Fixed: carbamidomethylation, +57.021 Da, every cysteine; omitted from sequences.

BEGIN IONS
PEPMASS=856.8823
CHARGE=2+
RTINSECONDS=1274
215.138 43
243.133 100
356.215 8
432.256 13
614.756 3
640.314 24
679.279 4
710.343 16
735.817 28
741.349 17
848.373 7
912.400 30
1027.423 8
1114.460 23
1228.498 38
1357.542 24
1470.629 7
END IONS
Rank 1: LEIENSDSDYDREK, 99%
Chemical formula: C70H109N19O31
Calculated mass: 1711.7537 Da
Explained intensity: 89%
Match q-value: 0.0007
Order taken from the database: L1-E2, S8-D9, Y10-D11, R12-K14
Explained peaks: 215.138: a2+, 243.133: b2+, 356.215: b3+, 432.256: y3+, 614.756: y10++, 679.279: y11++, 710.343: y5+, 735.817: y12++, 848.373: parent-NH3++, 912.400: y7+, 1027.423: y8+, 1114.460: y9+, 1228.498: y10+, 1357.542: y11+, 1470.629: y12+

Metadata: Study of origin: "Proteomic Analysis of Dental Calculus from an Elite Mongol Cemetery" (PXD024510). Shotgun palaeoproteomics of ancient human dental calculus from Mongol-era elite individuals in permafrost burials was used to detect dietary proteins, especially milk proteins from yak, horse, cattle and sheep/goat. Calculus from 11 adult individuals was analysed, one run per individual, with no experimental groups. Experimental condition: organism: Homo sapiens; material: dental calculus (archaeological); extract: SP3 protein extraction, trypsin digest. The protease used was trypsin.